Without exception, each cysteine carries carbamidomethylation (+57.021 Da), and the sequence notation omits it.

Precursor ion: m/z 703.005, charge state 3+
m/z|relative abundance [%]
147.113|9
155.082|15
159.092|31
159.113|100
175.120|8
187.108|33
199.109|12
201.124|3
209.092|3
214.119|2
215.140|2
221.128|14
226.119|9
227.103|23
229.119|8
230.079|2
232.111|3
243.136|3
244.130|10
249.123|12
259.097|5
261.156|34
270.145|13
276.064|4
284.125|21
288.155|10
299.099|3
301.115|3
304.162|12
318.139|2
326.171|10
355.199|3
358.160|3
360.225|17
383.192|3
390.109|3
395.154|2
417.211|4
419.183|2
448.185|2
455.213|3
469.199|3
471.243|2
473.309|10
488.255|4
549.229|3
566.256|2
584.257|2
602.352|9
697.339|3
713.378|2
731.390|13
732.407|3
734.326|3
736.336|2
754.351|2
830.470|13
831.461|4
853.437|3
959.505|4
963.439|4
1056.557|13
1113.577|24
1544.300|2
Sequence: SVTFANDCVGPEVEEIVNK (confidence 99%)
Elemental formula: C90H143N23O33S
Explained intensity: 81%
Cleavages seen: 12 of 18
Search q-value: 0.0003
Protein match: Phosphoglycerate kinase (SMACR_03048, A0A8S8ZW14)
Species: Sordaria macrospora
Neutral mass: 2105.993 Da
Order not shown by the fragments: S1-V2, F4-V9
Ion assignments: 147.113: y1, 155.082: GP internal, 159.113: a2, 187.108: b2, 199.109: PE-CO internal, 201.124: VT internal, 209.092: PE-H2O internal, 214.119: VN internal, 215.140: EI-CO internal, 221.128: TF-CO internal, 227.103: PE internal, 229.119: EV internal, 230.079: ND internal, 243.136: EI internal, 244.130: y2-NH3, 249.123: TF internal, 261.156: y2, 270.145: b3-H2O, 276.064: DC internal, 284.125: GPE internal, 288.155: b3, 301.115: AND internal, 326.171: PEV internal, 358.160: EVE internal, 360.225: y3, 383.192: VGPE internal, 390.109: NDC internal, 417.211: b4-H2O, 448.185: FAND internal, 455.213: PEVE internal, 471.243: VEEI internal, 473.309: y4, 488.255: b5-H2O, 584.257: PEVEE internal, 602.352: y5, 697.339: PEVEEI internal, 713.378: y6-H2O, 731.390: y6, 830.470: y7, 959.505: y8, 1056.557: y9, 1113.577: y10

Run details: The sample originates from Sordaria macrospora. Sample conditions: material: mycelium, biotin affinity-enriched proteins; medium: Biomalt maize medium. The proteins had been digested by trypsin. Data were collected on Q Exactive HF. These are deconvoluted peaks, so an ion of higher charge, the precursor included, can appear at its 1+ m/z.